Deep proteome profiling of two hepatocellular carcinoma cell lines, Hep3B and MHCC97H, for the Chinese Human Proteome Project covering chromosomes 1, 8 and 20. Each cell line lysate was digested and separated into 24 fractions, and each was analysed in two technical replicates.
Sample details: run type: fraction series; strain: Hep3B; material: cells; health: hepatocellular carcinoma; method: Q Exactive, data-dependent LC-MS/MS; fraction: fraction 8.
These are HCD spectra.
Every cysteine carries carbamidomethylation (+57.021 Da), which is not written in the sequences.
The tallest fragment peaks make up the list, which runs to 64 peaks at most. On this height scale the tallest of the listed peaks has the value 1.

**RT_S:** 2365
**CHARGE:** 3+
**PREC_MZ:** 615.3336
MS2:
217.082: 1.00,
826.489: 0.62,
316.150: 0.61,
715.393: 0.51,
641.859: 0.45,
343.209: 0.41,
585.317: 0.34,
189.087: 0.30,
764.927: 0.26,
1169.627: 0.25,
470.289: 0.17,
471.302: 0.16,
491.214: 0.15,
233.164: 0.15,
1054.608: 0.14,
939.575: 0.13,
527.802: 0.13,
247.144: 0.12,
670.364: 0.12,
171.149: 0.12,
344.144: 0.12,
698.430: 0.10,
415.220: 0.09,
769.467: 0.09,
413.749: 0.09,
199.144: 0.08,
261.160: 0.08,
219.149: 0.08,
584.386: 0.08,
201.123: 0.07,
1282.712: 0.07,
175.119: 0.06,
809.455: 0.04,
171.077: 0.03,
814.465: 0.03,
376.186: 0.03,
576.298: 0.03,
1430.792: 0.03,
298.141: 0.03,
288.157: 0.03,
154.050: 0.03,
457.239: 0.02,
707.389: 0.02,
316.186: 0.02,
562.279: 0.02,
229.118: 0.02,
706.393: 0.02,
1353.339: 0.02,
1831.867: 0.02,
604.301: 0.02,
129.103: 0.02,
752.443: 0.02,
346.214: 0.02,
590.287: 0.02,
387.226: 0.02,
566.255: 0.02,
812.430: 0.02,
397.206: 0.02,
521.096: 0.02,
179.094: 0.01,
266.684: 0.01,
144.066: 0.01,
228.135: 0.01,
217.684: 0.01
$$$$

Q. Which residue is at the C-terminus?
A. R (arginine).

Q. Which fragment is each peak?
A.
* 171.149 = internal-VV-CO
* 175.119 = y1
* 189.087 = a2
* 199.144 = internal-VV
* 201.123 = internal-EV-CO
* 217.082 = b2
* 219.149 = internal-VF-CO
* 228.135 = internal-NL
* 229.118 = internal-EV
* 233.164 = internal-FL-CO
* 247.144 = internal-VF
* 261.160 = internal-FL
* 288.157 = a3
* 298.141 = b3-H2O
* 316.150 = b3
* 343.209 = y3
* 344.144 = internal-LDD
* 346.214 = internal-VVF
* 376.186 = internal-FLD
* 387.226 = a4
* 397.206 = b4-H2O
* 413.749 = y8 2+
* 415.220 = b4
* 470.289 = y9 2+
* 471.302 = y4
* 491.214 = internal-FLDD
* 527.802 = y10 2+
* 584.386 = y5
* 585.317 = y11 2+
* 641.859 = y12 2+
* 698.430 = y6
* 706.393 = y13-H2O 2+
* 715.393 = y13 2+
* 752.443 = y7-NH3
* 764.927 = y14 2+
* 769.467 = y7
* 809.455 = y8-NH3
* 814.465 = y15 2+
* 826.489 = y8
* 939.575 = y9
* 1054.608 = y10
* 1169.627 = y11
* 1282.712 = y12

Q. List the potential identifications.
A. SEVVFLDDIGANLKPAR, probability 0.99

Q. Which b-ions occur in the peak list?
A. b2, b3 and b4.

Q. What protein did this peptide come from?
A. Bifunctional epoxide hydrolase 2 (EPHX2, P34913), residues 178 to 194.

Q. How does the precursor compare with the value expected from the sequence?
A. The m/z should be 615.3353 in theory, so the error is -2.7 ppm.